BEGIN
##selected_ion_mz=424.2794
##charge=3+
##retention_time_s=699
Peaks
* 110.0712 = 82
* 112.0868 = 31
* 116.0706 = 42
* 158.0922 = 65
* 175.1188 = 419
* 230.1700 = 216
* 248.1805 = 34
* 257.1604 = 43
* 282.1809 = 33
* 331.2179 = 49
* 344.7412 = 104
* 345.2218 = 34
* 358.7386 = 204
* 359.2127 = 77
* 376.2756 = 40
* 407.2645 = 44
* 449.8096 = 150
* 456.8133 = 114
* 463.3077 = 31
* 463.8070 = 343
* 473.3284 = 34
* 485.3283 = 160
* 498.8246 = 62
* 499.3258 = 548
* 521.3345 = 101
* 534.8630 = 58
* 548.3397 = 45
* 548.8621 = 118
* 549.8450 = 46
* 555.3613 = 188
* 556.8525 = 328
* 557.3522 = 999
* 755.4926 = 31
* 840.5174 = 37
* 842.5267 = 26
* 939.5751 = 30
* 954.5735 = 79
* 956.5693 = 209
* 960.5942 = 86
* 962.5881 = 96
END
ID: [TMT6plex]-EK[TMT6plex]PLAVR
Est. probability: 0.99
Alternative assignments: none close
Modified residues: a TMT 6/10/11-plex tag on the N-terminus and a TMT 6/10/11-plex tag on K2
Monoisotopic mass: 1269.8175 Da
Taxon: Chaetomium thermophilum
Residues the ladder does not order: none
Marked peaks:
- 112.0868: R-17 immonium
- 158.0922: y(1)-17
- 175.1188: y(1)
- 230.1700: whole tag
- 257.1604: y(2)-17
- 282.1809: int. PLA
- 331.2179: a(1)
- 345.2218: y(3)
- 358.7386: b(2)(2+)
- 359.2127: b(1)
- 407.2645: b(3)(2+)
- 456.8133: y(6)(2+)
- 463.8070: b(4)(2+)
- 499.3258: b(5)(2+)
- 548.8621: b(6)(2+)
- 555.3613: y(5)

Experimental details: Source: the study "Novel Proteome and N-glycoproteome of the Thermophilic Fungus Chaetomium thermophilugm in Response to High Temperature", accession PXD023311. Source organism: Thermochaetoides thermophila. Experimental condition: strain: CGMCC 3.17990; material: mycelium; medium: CCM medium; time: 3 days growth; temperature: 30, 50 and 55 °C mixed in one TMT set; fraction: 15. Proteolytic enzyme: trypsin. Spectra were recorded on Q Exactive Plus using HCD fragmentation.